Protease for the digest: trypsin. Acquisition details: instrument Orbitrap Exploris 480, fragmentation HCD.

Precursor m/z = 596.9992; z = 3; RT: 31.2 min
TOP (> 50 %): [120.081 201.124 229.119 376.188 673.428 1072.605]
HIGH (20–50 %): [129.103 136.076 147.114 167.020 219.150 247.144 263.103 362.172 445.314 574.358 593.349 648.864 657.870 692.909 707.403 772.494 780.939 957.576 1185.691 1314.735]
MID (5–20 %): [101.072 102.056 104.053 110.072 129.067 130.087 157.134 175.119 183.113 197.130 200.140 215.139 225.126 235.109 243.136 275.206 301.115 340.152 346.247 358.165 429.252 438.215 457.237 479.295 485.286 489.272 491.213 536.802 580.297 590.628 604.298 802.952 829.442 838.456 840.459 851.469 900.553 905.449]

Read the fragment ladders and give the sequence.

The precursor's neutral mass is 1787.976 Da, given m/z 596.9992 and charge 3+.

With water plus a proton (19.018) as the starting point, the y ladder from the C-terminus reads:
y1 147.114: +128.096 = K
y2 275.206: +128.092 = K
y3 346.247: +71.041 = A
y4 445.314: +99.067 = V
y5 574.358: +129.044 = E
y6 673.428: +99.070 = V
y7 772.494: +99.066 = V
y8 900.553: +128.059 = Q
y9 957.576: +57.023 = G
y10 1072.605: +115.029 = D
y11 1185.691: +113.086 = L/I
y12 1314.735: +129.044 = E
Delta (MH+ - last y): 474.25 = a gap, left open

Beginning at a proton (1.007), read the b ions from the N-terminus:
b2 229.119: +228.112 = a gap that could be D + L/I, or E + V, or M + P
b3 376.188: +147.069 = F
b5 604.298: +228.110 = a gap that could be D + L/I, or E + V, or M + P

From b 376.188, y 1314.735 and the neutral mass: 99.07 = V

The steps fix [228.112]FVELDGQVVEVAKK, where a mass stands for residues that they leave open. L = Leu or Ile.

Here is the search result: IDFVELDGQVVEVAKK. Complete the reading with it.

228.112 = ID (calculated 228.111)
Calculated mass 1787.967 Da; observed 1787.976 Da.

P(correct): 0.99
Fragment matches: Imm-Q = 101.072, Imm-E = 102.056, Imm-F = 120.081, y1-H2O = 129.103, y1-NH3 = 130.087, y1 = 147.114, int. AK = 200.140, a2 = 201.124, int. EL-CO = 215.139, int. FV-CO = 219.150, int. EL-H2O = 225.126, b2 = 229.119, int. DF-CO = 235.109, int. EL = 243.136, int. FV = 247.144, int. DF = 263.103, y2 = 275.206, int. DGQ = 301.115, int. ELD-H2O = 340.152, y3 = 346.247, int. ELD = 358.165, int. DFV = 362.172, b3 = 376.188, y4 = 445.314, y9++ = 479.295, int. FVEL = 489.272, int. DFVE = 491.213, y10++ = 536.802, y5 = 574.358, y11++ = 593.349, b5 = 604.298, y12-H2O++ = 648.864, y12++ = 657.870, y6 = 673.428, y13++ = 707.403, y7 = 772.494, y14++ = 780.939, y15-H2O++ = 829.442, y15++ = 838.456, y8 = 900.553, y9 = 957.576, y10 = 1072.605, y11 = 1185.691, y12 = 1314.735